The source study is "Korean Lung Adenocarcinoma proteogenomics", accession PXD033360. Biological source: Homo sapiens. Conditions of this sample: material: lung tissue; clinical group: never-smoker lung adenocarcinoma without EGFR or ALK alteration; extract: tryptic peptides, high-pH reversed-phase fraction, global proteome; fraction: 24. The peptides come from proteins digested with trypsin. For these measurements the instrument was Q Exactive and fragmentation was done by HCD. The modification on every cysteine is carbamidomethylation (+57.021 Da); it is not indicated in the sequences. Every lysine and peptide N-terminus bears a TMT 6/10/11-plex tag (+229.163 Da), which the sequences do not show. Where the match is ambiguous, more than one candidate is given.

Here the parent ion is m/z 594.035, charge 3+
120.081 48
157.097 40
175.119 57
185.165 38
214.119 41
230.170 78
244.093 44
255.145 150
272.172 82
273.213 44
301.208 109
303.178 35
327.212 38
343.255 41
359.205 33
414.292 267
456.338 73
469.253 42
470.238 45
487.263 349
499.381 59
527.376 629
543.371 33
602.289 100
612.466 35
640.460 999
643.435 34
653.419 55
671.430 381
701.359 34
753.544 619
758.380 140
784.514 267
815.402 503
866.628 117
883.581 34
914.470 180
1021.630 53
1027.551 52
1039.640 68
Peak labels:
ion	m/z
int VG	157.097
y1	175.119
int VGG	214.119
intact tag	230.170
int DQ	244.093
y2-NH3	255.145
y2	272.172
a1	273.213
b1	301.208
y3	359.205
b2	414.292
y4-H2O	469.253
y4-NH3	470.238
y4	487.263
a3	499.381
b3	527.376
y5	602.289
a4	612.466
b4	640.460
y6	701.359
b5	753.544
y7	758.380
y8	815.402
b6	866.628
y9	914.470
y10	1027.551
Peptide matches:
1. ALLLLLVGGVDQSPR (0.99)
Mods: only the fixed ones | Calculated mass: 1779.0821 Da | Bond coverage: 14 of 14 | Organism: Homo sapiens